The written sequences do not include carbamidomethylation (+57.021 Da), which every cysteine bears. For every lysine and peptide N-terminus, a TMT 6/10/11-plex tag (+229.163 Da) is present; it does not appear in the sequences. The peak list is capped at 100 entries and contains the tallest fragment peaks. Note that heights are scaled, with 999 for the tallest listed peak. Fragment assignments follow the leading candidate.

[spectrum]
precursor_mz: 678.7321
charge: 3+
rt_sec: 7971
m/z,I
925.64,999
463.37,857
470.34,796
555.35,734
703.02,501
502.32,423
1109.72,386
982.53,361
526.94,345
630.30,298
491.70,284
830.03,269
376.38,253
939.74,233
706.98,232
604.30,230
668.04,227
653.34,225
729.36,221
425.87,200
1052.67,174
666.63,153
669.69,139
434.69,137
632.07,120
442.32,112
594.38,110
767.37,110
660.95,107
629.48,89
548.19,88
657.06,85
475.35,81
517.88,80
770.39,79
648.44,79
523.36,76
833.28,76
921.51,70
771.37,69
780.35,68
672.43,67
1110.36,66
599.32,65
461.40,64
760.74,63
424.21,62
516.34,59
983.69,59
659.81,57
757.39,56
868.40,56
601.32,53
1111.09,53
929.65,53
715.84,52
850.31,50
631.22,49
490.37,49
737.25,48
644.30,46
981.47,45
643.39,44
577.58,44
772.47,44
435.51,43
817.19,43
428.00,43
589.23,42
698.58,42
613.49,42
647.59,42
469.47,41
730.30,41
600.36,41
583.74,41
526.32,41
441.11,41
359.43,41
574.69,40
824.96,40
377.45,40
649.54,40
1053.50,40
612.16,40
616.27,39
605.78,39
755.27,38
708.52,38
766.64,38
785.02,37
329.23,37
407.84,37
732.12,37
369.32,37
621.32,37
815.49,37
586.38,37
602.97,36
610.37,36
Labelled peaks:
b2	442.32
y8 2+	463.37
b7 2+	470.34
y9 2+	491.70
y4	502.32
b8-H2O 2+	517.88
b8 2+	526.94
y10 2+	548.19
b9 2+	555.35
b10 2+	604.30
y5	630.30
y5 M+1	631.22
b11 2+	653.34
b12 2+	703.02
y6	729.36
y6 M+1	730.30
b13 2+	767.37
y8	925.64
y9	982.53
y9 M+1	983.69
b8	1052.67
b8 M+1	1053.50
b9	1109.72
Interpretation: LVPESLALGPVVQPETR
Estimated probability: 99%
PTMs: only the fixed ones; Molecular formula: C89[13C]4H157N22[15N]O27; Calculated mass: 2033.1724 Da; Precursor mass error: +1.0 ppm; Explained intensity: 58%; Cleavages seen: 8 of 16; Protein: Transmembrane protein 131-like N-terminal domain-containing protein (PAPYR_1398, A0ABQ8UWT0); Position in protein: 247-263; Precursor neutral mass: 2033.174 Da; Order taken from the database: L1-V2, P3-A7, P14-R17

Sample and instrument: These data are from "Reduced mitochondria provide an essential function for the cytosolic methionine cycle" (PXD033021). Organism(s): Paratrimastix pyriformis. Conditions of this sample: material: cells; tmt channels: differential centrifugation subcellular fractions (LOPIT). The peptides come from proteins digested with trypsin. The instrument was Orbitrap Fusion, and the fragmentation method was CID. Expect fragment mass errors of up to 0.5 m/z.